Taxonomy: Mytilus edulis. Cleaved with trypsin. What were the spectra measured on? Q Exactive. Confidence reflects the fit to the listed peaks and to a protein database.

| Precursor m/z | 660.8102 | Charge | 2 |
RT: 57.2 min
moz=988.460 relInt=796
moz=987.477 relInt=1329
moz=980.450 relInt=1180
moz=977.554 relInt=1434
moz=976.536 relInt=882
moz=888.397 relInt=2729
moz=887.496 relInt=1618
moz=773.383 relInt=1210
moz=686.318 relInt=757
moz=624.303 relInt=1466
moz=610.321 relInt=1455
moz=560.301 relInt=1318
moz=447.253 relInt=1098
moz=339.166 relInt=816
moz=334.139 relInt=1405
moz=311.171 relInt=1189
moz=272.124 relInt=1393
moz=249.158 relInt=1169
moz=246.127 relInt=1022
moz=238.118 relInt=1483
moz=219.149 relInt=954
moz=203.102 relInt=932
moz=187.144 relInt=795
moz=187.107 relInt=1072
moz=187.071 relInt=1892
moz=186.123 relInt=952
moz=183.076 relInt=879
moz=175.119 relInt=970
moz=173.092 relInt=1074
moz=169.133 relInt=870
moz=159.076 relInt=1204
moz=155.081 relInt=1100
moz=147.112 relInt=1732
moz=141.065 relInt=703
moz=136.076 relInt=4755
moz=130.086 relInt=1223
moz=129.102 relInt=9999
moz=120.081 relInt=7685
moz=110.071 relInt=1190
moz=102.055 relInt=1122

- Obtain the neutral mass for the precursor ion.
  1319.606 Da. Working: subtract the proton mass 1.00728 from the m/z, then multiply by 2.

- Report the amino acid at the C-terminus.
  Lysine, written K.

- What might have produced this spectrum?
  GEFVDYYGKDK
Reliability: 0.99
Next best: none in contention

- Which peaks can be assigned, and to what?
  y1-H2O (129.102), F immonium (120.081), Y immonium (136.076), y7 (888.397), b2 (187.071), y1 (147.112), y5 (610.321), b3 (334.139), y8 (987.477), y1-NH3 (130.086), y6 (773.383), a2 (159.076), E immonium (102.055), y4 (447.253), internal GK (186.123)

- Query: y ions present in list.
  y1, y4, y5, y6, y7 and y8.

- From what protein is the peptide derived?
  SCO1 (MEDL_19602, A0A8S3REI6), residues 290 to 300.